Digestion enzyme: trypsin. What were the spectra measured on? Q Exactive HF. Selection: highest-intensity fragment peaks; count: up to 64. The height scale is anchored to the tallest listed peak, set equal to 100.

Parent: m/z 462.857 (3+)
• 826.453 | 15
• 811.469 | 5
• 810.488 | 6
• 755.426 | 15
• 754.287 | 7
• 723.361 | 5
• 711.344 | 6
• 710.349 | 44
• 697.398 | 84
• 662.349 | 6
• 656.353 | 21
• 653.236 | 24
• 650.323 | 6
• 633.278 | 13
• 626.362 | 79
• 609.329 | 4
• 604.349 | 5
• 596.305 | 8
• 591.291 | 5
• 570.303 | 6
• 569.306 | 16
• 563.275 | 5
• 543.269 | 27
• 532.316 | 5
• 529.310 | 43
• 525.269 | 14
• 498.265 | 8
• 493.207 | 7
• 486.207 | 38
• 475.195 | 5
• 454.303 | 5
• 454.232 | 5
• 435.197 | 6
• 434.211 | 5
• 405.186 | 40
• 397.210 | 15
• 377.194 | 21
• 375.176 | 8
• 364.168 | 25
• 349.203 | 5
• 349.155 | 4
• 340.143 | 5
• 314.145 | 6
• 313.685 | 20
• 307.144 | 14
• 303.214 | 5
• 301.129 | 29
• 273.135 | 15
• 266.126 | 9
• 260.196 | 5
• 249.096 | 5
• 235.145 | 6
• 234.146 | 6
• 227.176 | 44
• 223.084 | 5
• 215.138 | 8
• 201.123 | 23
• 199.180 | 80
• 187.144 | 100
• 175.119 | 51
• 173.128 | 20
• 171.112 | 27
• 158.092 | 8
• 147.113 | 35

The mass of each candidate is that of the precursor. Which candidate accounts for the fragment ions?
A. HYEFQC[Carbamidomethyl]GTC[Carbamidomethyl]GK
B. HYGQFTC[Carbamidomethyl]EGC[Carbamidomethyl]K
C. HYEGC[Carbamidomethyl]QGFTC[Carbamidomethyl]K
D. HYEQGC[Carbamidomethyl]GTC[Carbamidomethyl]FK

Best fit: B
Matches (b and y ions) = 3 for A, 9 for B, 3 for C and 2 for D.

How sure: confident
Marked peaks:
| m/z | ion |
|---|---|
| 147.113 | y1 |
| 307.144 | y2 |
| 364.168 | y3 |
| 493.207 | y4 |
| 653.236 | y5 |
| 754.287 | y6 |
| 301.129 | b2 |
| 486.207 | b4 |
| 633.278 | b5 |
| 475.195 | y4-H2O |
| 340.143 | b3-H2O |
| 273.135 | a2 |